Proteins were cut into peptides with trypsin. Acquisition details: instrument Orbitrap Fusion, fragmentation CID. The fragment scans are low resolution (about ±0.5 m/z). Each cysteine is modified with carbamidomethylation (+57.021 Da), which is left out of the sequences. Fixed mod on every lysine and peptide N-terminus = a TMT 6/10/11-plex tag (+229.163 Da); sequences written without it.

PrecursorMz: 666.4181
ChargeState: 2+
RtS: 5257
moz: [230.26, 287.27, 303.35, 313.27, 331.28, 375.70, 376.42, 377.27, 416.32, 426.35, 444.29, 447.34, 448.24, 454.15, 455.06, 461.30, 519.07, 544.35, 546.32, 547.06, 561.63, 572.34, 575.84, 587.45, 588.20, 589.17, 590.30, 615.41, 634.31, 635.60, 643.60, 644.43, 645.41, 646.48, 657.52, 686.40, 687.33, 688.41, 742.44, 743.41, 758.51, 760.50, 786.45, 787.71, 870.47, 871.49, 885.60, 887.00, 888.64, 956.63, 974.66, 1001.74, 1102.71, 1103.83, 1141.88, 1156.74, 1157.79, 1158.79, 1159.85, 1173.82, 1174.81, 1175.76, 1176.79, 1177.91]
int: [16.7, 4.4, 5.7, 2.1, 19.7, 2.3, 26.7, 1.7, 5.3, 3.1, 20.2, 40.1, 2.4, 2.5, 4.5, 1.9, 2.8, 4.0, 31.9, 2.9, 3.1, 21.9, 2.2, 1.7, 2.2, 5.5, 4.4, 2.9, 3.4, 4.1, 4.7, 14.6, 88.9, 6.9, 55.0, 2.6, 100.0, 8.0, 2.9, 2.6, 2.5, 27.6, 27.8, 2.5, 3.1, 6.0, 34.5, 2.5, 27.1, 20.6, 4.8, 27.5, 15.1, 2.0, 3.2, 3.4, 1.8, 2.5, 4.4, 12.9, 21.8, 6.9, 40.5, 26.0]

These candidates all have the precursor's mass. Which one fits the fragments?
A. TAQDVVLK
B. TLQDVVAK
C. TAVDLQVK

It's B: TLQDVVAK. Looking at matched b and y ions, we get 7 for A, 14 for B and 5 for C.

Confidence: near certain
Peaks accounted for:
a(1)	303.35
b(1)	331.28
y(1)	376.42
y(1) iso1	377.27
a(2)	416.32
b(2)-H2O	426.35
b(2)	444.29
y(2)	447.34
y(2) iso1	448.24
a(3)	544.35
y(3)	546.32
b(3)	572.34
y(4)	645.41
y(4) iso1	646.48
precursor-H2O++	657.52
b(4)	687.33
b(4) iso1	688.41
y(5)-H2O	742.44
a(5)	758.51
y(5)	760.50
b(5)	786.45
y(6)-H2O	870.47
y(6)-NH3	871.49
b(6)	885.60
y(6)	888.64
b(7)	956.63
y(7)	1001.74